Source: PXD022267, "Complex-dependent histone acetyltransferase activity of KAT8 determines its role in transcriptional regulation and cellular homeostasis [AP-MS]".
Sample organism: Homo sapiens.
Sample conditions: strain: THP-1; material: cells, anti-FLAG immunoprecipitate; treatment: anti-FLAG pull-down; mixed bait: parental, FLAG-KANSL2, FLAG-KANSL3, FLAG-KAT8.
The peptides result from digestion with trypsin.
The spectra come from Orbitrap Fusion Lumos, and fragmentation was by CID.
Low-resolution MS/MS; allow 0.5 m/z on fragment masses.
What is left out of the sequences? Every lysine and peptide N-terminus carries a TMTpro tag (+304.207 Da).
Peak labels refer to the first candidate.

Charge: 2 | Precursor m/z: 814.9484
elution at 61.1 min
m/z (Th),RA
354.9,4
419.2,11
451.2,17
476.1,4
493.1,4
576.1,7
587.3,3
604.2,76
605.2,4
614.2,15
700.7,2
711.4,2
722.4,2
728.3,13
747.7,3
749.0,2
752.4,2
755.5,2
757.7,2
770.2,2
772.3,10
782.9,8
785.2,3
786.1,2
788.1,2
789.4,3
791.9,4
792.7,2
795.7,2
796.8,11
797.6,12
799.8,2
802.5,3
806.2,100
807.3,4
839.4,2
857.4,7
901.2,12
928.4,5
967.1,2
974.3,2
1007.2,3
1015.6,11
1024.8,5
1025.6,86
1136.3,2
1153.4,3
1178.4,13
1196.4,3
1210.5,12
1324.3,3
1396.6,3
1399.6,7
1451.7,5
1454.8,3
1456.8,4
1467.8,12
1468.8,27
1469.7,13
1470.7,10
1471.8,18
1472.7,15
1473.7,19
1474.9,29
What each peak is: 451.2: y(1), 614.2: y(2), 728.3: y(3), 857.4: y(4), 928.4: y(5), 1025.6: y(6), 1210.5: y(8), 419.2: b(1), 476.1: b(2), 604.2: b(3), 772.3: b(5), 1015.6: b(7), 1178.4: b(8), 711.4: y(3)-NH3, 839.4: y(4)-H2O, 587.3: b(3)-NH3, 806.2: prec-H2O++, 605.2: b(3) isotope
Best candidate: NGQPAENYK
P(correct): 0.99
Alternatives: nothing close
Formula: C59[13C]14H115N15[15N]4O22
Explained intensity: 57%
Bond coverage: 8 of 8
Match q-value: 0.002
Precursor neutral mass: 1627.882 Da
Residues whose order the peaks leave open: none